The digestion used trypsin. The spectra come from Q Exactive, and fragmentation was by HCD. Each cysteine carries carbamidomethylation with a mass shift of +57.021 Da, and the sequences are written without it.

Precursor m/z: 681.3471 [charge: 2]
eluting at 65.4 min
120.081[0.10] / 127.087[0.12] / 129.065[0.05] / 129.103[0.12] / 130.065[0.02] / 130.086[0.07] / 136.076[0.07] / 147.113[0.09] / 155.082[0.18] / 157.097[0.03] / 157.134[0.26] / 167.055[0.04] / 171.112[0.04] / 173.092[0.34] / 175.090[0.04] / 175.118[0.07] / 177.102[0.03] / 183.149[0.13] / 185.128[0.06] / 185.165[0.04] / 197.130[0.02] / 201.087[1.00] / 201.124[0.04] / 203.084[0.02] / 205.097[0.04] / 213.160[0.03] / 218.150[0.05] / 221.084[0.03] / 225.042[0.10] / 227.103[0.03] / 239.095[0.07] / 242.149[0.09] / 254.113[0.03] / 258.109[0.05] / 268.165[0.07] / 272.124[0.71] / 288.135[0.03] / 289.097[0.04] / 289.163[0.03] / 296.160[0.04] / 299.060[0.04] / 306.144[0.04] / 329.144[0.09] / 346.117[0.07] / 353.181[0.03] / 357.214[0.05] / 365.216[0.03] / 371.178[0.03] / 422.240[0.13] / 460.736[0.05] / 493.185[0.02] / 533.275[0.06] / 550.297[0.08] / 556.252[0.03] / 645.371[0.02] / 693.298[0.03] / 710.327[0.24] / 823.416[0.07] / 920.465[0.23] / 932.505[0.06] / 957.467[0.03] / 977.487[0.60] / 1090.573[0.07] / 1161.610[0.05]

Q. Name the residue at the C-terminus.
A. It is lysine (K).

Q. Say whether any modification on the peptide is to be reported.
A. No, nothing to report.

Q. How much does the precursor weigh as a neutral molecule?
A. 1360.680 Da, obtained as 2 × (m/z − 1.00728).

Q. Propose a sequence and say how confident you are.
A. AEAIGPICQGFAK
Assignment confidence: 99%

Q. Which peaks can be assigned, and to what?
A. 120.081 F immonium | 127.087 internal-GP-CO | 129.103 y1-H2O | 130.086 y1-NH3 | 147.113 y1 | 155.082 internal-GP | 157.134 internal-AI-CO | 171.112 internal-IG | 173.092 a2 | 177.102 internal-GF-CO | 185.128 internal-AI | 201.087 b2 | 201.124 y2-NH3 | 205.097 internal-GF | 218.150 y2 | 242.149 internal-AIG | 254.113 b3-H2O | 268.165 internal-IGP | 272.124 b3 | 289.097 internal-CQ | 346.117 internal-CQG | 365.216 y3 | 422.240 y4 | 460.736 y8 2+ | 493.185 internal-CQGF | 533.275 y5-NH3 | 550.297 y5 | 556.252 internal-PICQG | 693.298 y6-NH3 | 710.327 y6 | 823.416 y7 | 920.465 y8 | 977.487 y9 | 1090.573 y10 | 1161.610 y11